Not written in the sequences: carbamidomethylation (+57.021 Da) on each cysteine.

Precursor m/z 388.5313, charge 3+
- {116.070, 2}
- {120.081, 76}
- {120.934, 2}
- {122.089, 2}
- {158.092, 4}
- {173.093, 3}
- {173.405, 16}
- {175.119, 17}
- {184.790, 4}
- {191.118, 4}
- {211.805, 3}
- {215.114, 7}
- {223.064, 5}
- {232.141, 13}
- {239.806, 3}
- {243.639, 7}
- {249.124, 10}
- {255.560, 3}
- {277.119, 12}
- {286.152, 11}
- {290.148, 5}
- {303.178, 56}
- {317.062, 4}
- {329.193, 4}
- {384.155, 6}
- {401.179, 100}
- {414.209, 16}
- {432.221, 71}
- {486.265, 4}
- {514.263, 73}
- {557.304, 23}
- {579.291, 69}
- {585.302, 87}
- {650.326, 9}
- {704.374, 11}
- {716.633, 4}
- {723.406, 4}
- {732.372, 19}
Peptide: REDIAFEAGR, confident
Elemental formula: C49H78N16O17
Error: -0.9 ppm
From protein: Dihydroxy-acid dehydratase (ilvD, A0A0D8FWM1)
Protein's organism: Ferrimicrobium acidiphilum
Observed mass: 1162.572 Da
Peaks accounted for: 401.179 b3, 585.302 b5, 120.081 immonium F, 514.263 b4, 432.221 y4, 579.291 y5, 303.178 y3, 557.304 a5, 732.372 b6, 175.119 y1, 414.209 y4-H2O, 232.141 y2, 277.119 int FE, 286.152 b2, 704.374 a6, 249.124 b4-NH3^2, 650.326 y6, 215.114 y2-NH3, 384.155 b3-NH3, 290.148 y5^2, 486.265 a4, 158.092 y1-NH3

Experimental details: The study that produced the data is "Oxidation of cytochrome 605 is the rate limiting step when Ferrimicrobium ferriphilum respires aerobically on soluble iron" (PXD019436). The sample was sourced from Ferrimicrobium acidiphilum DSM 19497. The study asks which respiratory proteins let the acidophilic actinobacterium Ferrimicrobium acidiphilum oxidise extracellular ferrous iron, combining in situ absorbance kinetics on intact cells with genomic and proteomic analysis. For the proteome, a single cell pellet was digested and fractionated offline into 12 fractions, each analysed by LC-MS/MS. Peptides were generated by digestion with trypsin. How were the spectra acquired? On Orbitrap Fusion, using HCD.